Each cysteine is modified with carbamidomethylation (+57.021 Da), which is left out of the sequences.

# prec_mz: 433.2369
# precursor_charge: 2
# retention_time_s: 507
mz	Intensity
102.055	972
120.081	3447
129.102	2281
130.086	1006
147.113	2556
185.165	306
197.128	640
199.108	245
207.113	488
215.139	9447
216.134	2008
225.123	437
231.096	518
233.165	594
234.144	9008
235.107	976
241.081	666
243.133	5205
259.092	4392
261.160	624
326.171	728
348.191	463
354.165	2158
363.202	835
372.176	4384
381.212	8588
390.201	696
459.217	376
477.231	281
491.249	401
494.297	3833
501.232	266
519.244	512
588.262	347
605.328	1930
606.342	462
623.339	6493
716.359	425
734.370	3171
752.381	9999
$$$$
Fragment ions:
* 147.113 = y1+ +K
* 234.144 = y2+ +S
* 381.212 = y3+ +F
* 494.297 = y4+ +L
* 623.339 = y5+ +E
* 752.381 = y6+ +E
* 243.133 = b2+ +IE
* 372.176 = b3+ +E
* 129.102 = y1-H2O+
* 130.086 = y1-NH3+
* 216.134 = y2-H2O+
* 363.202 = y3-H2O+
* 605.328 = y5-H2O+
* 734.370 = y6-H2O+
* 225.123 = b2-H2O+
* 354.165 = b3-H2O+
* 215.139 = a2+
* 207.113 = int(FS-CO)
* 231.096 = int(EE-CO)
* 233.165 = int(LF-CO)
* 235.107 = int(FS)
* 241.081 = int(EE-H2O)
* 259.092 = int(EE)
* 261.160 = int(LF)
* 348.191 = int(LFS)
* 390.201 = int(ELF)
* 477.231 = int(ELFS)
* 519.244 = int(EELF)
* 102.055 = imm E
* 120.081 = imm F
Proposed sequence: IEELFSK, probability 0.99
Modifications: none
Chemical formula: C40H64N8O13
Precursor error: -0.0 ppm
Bond coverage: 6 of 6
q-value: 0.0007
Neutral mass: 864.459 Da

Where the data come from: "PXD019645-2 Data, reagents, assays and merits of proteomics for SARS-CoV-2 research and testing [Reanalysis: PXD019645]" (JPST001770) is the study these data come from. The study provides deep-scale proteomes of cell lines used in SARS-CoV-2 research (Calu-3, Caco-2, ACE2-transfected A549 and Vero E6) and follows proteome changes in Vero E6 cells on viral infection. It also builds spectral libraries for DIA and PRM assays of SARS-CoV-2 proteins. The proteins had been digested by trypsin. What were the spectra measured on? Orbitrap Fusion Lumos.